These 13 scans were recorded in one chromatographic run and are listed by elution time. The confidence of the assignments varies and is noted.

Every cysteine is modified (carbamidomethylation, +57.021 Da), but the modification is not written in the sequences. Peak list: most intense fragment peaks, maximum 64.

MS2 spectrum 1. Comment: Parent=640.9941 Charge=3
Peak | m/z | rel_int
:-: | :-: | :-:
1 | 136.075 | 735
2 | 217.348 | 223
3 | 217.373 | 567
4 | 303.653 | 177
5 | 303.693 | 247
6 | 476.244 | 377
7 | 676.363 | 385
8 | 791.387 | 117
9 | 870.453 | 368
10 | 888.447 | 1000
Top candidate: VGLSDKAQAYPN(+0.98)SLSGGQK
Probability correct: 0.75
Could also be: something else - 0.25
Ion assignments: 476.244: y(5); 676.363: y(7) +SL; 791.387: y(8) +N(+0.98); 888.447: y(9) +P; 870.453: b(9); 136.075: imm. Y

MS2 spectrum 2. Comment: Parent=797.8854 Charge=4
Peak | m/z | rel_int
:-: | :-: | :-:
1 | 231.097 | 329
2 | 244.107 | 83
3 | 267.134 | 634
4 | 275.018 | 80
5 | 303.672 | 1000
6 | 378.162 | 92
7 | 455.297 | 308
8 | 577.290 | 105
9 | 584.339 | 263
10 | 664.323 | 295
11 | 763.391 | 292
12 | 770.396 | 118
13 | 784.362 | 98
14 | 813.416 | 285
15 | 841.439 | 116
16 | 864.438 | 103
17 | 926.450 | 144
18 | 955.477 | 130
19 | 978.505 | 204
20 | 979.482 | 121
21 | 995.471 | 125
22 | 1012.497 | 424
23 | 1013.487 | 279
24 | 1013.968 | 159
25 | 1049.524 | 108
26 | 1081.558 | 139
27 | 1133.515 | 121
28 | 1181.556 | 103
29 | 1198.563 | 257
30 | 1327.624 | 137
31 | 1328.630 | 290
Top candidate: NKDILSN(+0.98)GSMSHQATPSQELANTVMTDAVK
Probability correct: 0.75
Could also be: something else - 0.25
Ion assignments: 664.323: y(6); 763.391: y(7) +V; 864.438: y(8) +T; 978.505: y(9) +N; 1049.524: y(10) +A; 584.339: b(5); 1013.968: b(19)++; 1328.630: b(25)++; 1012.497: y(19)-NH3++; 784.362: b(15)-H2O++

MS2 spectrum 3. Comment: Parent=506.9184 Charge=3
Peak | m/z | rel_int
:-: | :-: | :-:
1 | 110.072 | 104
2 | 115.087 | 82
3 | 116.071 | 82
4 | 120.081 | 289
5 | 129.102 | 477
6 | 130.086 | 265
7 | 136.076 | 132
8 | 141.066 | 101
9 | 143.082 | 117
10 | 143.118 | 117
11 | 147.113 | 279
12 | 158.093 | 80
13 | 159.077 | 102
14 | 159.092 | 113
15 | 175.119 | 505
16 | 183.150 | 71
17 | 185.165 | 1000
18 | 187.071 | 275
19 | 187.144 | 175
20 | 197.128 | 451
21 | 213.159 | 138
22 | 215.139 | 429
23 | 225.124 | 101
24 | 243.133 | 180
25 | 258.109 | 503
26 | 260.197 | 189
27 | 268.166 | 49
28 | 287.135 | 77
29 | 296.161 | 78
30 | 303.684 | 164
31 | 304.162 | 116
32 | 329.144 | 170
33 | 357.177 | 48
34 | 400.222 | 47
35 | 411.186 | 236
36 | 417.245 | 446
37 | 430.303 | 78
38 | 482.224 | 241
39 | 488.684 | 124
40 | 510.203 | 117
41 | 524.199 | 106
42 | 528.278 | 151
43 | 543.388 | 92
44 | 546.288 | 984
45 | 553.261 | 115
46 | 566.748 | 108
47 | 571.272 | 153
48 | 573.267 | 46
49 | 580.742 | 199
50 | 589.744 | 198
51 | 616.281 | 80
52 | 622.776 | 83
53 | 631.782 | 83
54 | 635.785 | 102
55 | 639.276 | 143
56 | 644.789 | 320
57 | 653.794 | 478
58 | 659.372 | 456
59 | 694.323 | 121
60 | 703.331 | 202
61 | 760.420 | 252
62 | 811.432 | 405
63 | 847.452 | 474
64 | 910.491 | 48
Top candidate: LVGSDTYSDLAVIK plus a calcium ion in place of two protons (+37.947 Da), site not determined
Probability correct: 0.40
Could also be: something else - 0.60
Ion assignments: 147.113: y(1) +K; 260.197: y(2) +I; 430.303: y(4) +AV; 543.388: y(5) +L; 653.794: y(12)++; 703.331: y(13)++ +V; 213.159: b(2) +LV; 129.102: y(1)-H2O; 130.086: y(1)-NH3; 616.281: y(11)-H2O++; 644.789: y(12)-H2O++; 694.323: y(13)-H2O++; 185.165: a(2); 136.076: imm. Y

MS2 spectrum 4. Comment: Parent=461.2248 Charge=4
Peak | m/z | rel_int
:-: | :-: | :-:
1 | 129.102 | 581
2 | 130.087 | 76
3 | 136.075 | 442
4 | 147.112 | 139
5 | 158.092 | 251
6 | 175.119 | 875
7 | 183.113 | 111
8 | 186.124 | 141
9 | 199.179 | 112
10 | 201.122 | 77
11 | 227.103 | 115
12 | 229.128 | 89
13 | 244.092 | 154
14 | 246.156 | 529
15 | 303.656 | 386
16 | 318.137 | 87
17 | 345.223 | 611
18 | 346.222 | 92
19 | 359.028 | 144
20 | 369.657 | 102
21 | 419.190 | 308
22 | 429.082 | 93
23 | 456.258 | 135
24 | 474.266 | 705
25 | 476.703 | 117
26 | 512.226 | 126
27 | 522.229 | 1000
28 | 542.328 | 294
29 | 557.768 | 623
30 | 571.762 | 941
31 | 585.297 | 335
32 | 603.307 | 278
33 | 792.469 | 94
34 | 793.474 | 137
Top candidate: GKIMFEIADVPEEVAR with a calcium ion in place of two protons (+37.947 Da); the site is not settled
Probability correct: 0.90
Could also be: none
From protein: Large ribosomal subunit protein uL16 (rplP, Q8DS20); Organism: Streptococcus mutans
Ion assignments: 175.119: y(1) +R; 246.156: y(2) +A; 345.223: y(3) +V; 474.266: y(4) +E; 603.307: y(5) +E; 476.703: y(8)++ +D(+37.95)VP; 512.226: y(9)++ +A; 186.124: b(2) +GK; 522.229: b(9)++; 571.762: b(10)++ +V; 158.092: y(1)-NH3; 229.128: y(2)-NH3; 456.258: y(4)-H2O; 585.297: y(5)-H2O; 227.103: internal PE

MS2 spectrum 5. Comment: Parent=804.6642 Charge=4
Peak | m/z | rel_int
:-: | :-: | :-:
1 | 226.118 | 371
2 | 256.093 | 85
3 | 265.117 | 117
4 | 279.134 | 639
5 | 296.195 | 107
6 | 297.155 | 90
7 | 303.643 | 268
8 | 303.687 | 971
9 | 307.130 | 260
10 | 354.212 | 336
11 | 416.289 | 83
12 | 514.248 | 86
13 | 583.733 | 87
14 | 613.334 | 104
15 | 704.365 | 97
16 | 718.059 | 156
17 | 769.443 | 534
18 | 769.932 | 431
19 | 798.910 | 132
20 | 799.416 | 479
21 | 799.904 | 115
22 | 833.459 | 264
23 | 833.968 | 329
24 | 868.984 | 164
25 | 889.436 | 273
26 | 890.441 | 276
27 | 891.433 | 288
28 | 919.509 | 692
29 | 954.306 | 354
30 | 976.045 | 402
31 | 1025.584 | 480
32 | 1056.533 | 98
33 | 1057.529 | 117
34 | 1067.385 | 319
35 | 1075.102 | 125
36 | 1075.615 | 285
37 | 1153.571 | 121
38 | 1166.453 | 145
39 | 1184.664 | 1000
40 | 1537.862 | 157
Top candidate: YE(+14.02)DCADADLVVITAGAPQKPGETRLDLVGK
Probability correct: 0.30
Could also be: something else - 0.70
Ion assignments: 416.289: y(4); 1184.664: y(11); 1537.862: y(14) +PQK; 769.443: y(14)++; 833.459: y(16)++ +GA; 868.984: y(17)++ +A; 919.509: y(18)++ +T; 613.334: y(18)+++; 976.045: y(19)++ +I; 1025.584: y(20)++ +V; 1075.102: y(21)++ +V; 307.130: b(2) +YE(+14.02); 954.306: b(8); 1067.385: b(9) +L; 1166.453: b(10) +V; 279.134: a(2); 226.118: internal PQ; 297.155: internal APQ; 354.212: internal PQK; 833.968: y(16)++ isotope

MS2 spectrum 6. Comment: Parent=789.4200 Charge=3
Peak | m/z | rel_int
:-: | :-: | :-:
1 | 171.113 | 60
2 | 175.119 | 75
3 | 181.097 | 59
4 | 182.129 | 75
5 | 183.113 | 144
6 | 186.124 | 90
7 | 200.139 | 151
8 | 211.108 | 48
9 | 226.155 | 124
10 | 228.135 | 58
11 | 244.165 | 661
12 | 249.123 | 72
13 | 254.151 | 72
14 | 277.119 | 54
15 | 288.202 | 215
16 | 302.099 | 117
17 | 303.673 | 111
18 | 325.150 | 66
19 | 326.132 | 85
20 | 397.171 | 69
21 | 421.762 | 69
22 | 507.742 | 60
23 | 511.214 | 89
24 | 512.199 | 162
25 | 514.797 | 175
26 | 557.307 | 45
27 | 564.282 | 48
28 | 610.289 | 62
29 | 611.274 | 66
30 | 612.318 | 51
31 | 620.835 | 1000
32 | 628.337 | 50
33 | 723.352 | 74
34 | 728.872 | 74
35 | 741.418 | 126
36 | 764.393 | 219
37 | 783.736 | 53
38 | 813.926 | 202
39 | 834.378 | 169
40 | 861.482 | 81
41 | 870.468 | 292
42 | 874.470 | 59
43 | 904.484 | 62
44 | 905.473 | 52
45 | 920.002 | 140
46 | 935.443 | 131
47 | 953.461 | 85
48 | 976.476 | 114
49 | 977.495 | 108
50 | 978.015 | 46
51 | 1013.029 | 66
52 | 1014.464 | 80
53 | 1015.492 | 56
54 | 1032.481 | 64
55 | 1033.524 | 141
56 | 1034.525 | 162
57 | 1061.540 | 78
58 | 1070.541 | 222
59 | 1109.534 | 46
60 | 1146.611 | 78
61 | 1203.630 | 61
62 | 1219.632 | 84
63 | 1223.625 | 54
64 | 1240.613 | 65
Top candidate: KSNNLALYEIGKVFEQTADPK via the M+1 peak
Probability correct: 0.99
Could also be: none
Molecular formula: C106H169N27O34; Intensity explained: 24%; Bond coverage: 10 of 20; From protein: Phenylalanine--tRNA ligase beta subunit (pheT, Q8CWX2); Organism: Streptococcus mutans
Ion assignments: 244.165: y(2) +PK; 935.443: y(8); 1034.525: y(9) +V; 1219.632: y(11) +GK; 557.307: b(5); 628.337: b(6) +A; 741.418: b(7) +L; 904.484: b(8) +Y; 1033.524: b(9) +E; 1146.611: b(10) +I; 1203.630: b(11) +G; 1061.540: b(19)++; 226.155: y(2)-H2O

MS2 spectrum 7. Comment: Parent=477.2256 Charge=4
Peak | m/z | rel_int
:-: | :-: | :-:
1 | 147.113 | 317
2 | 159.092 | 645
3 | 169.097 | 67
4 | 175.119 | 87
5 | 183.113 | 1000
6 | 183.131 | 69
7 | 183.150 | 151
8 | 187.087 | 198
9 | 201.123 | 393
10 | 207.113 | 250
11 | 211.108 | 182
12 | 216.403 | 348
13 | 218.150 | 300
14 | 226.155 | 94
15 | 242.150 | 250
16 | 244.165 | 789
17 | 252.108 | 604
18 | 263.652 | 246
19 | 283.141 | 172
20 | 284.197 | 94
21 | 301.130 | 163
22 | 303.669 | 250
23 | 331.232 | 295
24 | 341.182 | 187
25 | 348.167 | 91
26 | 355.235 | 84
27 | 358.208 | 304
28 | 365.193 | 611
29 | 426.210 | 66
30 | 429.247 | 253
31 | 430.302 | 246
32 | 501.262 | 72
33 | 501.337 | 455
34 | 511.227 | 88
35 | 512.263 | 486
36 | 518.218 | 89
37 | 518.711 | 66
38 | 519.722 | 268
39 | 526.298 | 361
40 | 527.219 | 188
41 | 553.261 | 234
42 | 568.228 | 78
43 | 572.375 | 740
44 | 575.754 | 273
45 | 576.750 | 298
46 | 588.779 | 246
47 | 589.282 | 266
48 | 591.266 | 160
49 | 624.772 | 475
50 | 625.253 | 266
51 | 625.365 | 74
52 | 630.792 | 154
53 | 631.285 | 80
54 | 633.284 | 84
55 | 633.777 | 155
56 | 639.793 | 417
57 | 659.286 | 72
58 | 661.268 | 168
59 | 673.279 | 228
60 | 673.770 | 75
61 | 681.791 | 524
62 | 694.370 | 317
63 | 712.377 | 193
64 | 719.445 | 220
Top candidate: EVGGWVPLQFDNPANPK with a calcium ion in place of two protons (+37.947 Da); the site is not settled
Probability correct: 0.40
Could also be: something else - 0.60
Ion assignments: 147.113: y(1) +K; 244.165: y(2) +P; 358.208: y(3) +N; 429.247: y(4) +A; 526.298: y(5) +P; 263.652: y(5)++; 591.266: y(10)++; 639.793: y(11)++ +P; 226.155: y(2)-H2O; 341.182: y(3)-NH3; 630.792: y(11)-H2O++; 631.285: y(11)-NH3++; 211.108: b(2)-H2O; 511.227: b(5)-H2O; 201.123: a(2); 283.141: internal NPA; 301.130: internal GGW; 159.092: imm. W

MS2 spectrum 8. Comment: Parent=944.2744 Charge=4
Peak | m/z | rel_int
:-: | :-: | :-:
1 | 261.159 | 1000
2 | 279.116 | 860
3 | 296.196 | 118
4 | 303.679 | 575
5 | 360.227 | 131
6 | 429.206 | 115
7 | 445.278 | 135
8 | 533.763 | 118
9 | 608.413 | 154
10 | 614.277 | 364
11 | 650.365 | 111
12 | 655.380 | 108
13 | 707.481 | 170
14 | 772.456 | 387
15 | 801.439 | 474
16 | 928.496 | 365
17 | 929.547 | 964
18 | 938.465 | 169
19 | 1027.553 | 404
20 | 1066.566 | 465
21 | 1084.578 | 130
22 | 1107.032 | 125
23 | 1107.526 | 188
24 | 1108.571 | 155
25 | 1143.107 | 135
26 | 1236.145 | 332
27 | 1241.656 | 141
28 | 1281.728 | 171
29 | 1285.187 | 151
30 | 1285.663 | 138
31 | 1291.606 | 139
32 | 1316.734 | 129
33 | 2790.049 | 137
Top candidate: AVEENAPGKLVLVTAINPTPAGEGKSTITIGLADALNK via the M+1 peak
Probability correct: 0.60
Could also be: something else - 0.40
Ion assignments: 261.159: y(2) +NK; 445.278: y(4) +AL; 801.439: y(8); 1316.734: y(13); 928.496: y(19)++; 1027.553: y(21)++ +PT; 1084.578: y(22)++ +N; 429.206: b(4); 614.277: b(6) +NA; 650.365: y(13)-NH3++; 608.413: internal PGKLVL

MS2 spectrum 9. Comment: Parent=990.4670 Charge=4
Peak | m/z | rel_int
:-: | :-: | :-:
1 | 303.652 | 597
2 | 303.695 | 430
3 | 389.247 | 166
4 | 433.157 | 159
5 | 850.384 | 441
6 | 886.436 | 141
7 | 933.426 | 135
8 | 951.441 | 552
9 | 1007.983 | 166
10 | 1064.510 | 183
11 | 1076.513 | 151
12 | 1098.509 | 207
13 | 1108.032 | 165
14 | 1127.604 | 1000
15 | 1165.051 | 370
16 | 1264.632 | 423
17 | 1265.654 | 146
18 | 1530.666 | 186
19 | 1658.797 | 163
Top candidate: GKSEGDYITFTDTDVNSLDEIDMFHPTYTYINKK via the M+1 peak
Probability correct: 0.90
Could also be: none
Molecular formula: C176H261N41O61S; Intensity explained: 62%; Bond coverage: 10 of 33; From protein: Nicotinate phosphoribosyltransferase (IGS65_005590, A0AAX1K0Z5); Organism: Streptococcus mutans
Ion assignments: 389.247: y(3) +NKK; 1127.604: y(9); 1007.983: y(16)++; 1064.510: y(17)++ +L; 1108.032: y(18)++ +S; 1165.051: y(19)++ +N; 850.384: b(8); 951.441: b(9) +T; 1098.509: b(10) +F; 1530.666: b(14); 933.426: b(9)-H2O

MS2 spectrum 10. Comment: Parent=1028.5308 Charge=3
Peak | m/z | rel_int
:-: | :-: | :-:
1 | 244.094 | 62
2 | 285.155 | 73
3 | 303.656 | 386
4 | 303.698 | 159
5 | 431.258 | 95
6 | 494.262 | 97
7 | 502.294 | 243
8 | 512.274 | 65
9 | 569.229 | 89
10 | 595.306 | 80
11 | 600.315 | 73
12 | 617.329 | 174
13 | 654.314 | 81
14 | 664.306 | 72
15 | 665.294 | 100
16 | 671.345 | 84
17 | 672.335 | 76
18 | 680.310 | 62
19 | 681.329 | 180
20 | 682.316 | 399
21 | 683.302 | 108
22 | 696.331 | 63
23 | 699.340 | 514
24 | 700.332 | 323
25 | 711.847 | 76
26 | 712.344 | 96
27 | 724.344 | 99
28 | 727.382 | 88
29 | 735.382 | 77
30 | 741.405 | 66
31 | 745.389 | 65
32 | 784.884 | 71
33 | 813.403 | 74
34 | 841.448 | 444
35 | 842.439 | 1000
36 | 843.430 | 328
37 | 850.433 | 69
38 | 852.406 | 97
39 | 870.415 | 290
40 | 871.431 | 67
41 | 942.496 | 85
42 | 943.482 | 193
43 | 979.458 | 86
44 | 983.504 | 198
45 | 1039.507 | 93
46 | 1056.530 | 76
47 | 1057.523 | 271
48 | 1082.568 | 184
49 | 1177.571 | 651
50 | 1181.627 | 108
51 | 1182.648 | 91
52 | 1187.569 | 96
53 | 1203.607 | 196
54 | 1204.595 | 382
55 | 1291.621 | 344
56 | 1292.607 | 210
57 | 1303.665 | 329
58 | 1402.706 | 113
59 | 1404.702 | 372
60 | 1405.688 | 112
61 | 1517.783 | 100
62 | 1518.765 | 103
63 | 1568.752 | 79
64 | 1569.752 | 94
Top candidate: AGAGTNNIPITEATEAGIVVFNTPGAN(+0.98)ANAVK
Probability correct: 0.90
Could also be: none
Molecular formula: C133H215N37O47; Intensity explained: 43%; Bond coverage: 12 of 31; From protein: D-3-phosphoglycerate dehydrogenase (IGS65_000500, A0AAX1K2S6); Organism: Streptococcus mutans
Ion assignments: 431.258: y(4); 502.294: y(5) +A; 617.329: y(6) +N(+0.98); 745.389: y(8) +GA; 842.439: y(9) +P; 943.482: y(10) +T; 1057.523: y(11) +N; 1204.595: y(12) +F; 1303.665: y(13) +V; 1402.706: y(14) +V; 699.340: b(8); 1568.752: b(17); 671.345: y(7)-NH3; 1039.507: y(11)-H2O; 1187.569: y(12)-NH3; 1405.688: y(28)-NH3++; 569.229: b(7)-NH3; 681.329: b(8)-H2O; 682.316: b(8)-NH3; 244.094: internal GAN(+0.98); 285.155: internal NAV; 512.274: internal PITEA; 1569.752: b(17) isotope

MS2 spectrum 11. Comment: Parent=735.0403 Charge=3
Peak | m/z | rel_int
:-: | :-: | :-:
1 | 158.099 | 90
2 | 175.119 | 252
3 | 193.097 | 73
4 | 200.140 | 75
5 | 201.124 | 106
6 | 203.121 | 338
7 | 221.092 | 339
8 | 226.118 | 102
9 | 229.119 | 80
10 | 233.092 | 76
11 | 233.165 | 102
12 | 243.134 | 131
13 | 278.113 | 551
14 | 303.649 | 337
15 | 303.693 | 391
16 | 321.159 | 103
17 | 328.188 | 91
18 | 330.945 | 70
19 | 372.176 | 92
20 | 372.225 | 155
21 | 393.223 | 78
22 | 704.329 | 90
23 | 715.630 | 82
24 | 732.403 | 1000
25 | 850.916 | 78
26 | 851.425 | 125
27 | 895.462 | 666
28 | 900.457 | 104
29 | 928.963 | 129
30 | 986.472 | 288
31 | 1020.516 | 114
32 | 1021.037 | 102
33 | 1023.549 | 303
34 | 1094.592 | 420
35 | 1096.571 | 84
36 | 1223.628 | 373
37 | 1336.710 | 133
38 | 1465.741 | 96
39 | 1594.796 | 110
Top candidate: YGGAFLEELQ(+0.98)AKYPELFAR
Probability correct: 0.98
Could also be: none
Molecular formula: C104H151N23O30; Intensity explained: 60%; Bond coverage: 13 of 18
Ion assignments: 175.119: y(1) +R; 393.223: y(3) +FA; 732.403: y(6) +PEL; 895.462: y(7) +Y; 1023.549: y(8) +K; 1094.592: y(9) +A; 1223.628: y(10) +Q(+0.98); 1336.710: y(11) +L; 1465.741: y(12) +E; 1594.796: y(13) +E; 1020.516: y(18)++; 221.092: b(2) +YG; 278.113: b(3) +G; 193.097: a(2); 243.134: internal LE; 372.176: internal LEE

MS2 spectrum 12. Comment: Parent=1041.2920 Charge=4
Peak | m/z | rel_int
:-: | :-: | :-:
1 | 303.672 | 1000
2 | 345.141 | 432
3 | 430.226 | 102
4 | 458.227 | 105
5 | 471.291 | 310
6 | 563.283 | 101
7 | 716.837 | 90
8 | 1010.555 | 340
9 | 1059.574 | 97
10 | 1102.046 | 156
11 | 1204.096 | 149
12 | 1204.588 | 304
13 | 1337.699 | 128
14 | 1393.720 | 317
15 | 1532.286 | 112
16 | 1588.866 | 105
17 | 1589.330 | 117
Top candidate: TENISNQTVIYILSESFSDPDRVQGVNLSRDVIPNIK via the M+1 peak
Probability correct: 0.45
Could also be: something else - 0.55
Ion assignments: 471.291: y(4); 1010.555: y(18)++; 345.141: b(3) +TEN; 458.227: b(4) +I; 1059.574: y(19)-NH3++

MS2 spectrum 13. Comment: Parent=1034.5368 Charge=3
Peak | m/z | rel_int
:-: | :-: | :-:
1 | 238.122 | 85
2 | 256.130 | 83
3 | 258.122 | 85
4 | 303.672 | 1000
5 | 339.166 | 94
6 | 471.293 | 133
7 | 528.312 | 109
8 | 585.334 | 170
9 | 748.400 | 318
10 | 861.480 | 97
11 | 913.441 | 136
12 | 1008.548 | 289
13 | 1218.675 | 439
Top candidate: WAFTASVSVADLPGTTYNPLFIYGGPGLGK via the M+2 peak
Probability correct: 0.85
Could also be: something else - 0.15
Molecular formula: C147H215N33O41; Intensity explained: 57%; Bond coverage: 8 of 29; From protein: Chromosomal replication initiator protein DnaA (dnaA, Q8DWN9); Organism: Streptococcus mutans
Ion assignments: 471.293: y(5); 528.312: y(6) +G; 585.334: y(7) +G; 748.400: y(8) +Y; 861.480: y(9) +I; 1008.548: y(10) +F; 1218.675: y(12) +PL; 258.122: b(2) +WA; 256.130: internal PGT

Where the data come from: Sample organism: Streptococcus mutans serotype C. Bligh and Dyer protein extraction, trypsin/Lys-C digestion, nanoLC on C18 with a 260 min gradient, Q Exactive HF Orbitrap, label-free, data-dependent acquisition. Experimental condition: material: cytoplasmic membrane; medium: Terleckyj defined medium; genotype: wild type. Cleavage enzyme: trypsin. The peptides were measured on Q Exactive HF.